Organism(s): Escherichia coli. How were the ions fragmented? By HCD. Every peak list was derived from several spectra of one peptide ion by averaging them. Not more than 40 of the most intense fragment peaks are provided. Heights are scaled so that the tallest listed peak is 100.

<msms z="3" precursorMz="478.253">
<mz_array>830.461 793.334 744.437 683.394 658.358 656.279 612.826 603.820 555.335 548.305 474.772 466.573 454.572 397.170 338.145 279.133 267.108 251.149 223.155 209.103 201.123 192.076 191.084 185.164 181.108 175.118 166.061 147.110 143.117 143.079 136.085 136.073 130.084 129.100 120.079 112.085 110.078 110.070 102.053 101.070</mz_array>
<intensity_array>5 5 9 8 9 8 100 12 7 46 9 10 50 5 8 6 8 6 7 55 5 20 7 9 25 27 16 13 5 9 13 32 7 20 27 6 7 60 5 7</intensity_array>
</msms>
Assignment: AHEFTFQQLRR - good, 90%
PTMs: none
Molecular formula: C64H97N21O17
Calculated monoisotopic mass: 1431.7371 Da
Cleavages seen: 5 of 10
From protein: Dihydroorotate dehydrogenase (quinone) (pyrD, P0A7E1)
Order not fixed by the main ion series: T5-R10
Fragment ions: 175.118 -> y1, 474.772 -> y7^2, 548.305 -> y8^2, 612.826 -> y9^2, 454.572 -> y10^3, 209.103 -> b2, 338.145 -> b3, 555.335 -> y4-NH3, 683.394 -> y5-NH3, 830.461 -> y6-NH3, 603.820 -> y9-H2O^2, 181.108 -> a2, 267.108 -> int HE, 101.070 -> imm(Q), 102.053 -> imm(E), 110.070 -> imm(H), 112.085 -> imm(R-NH3), 120.079 -> imm(F)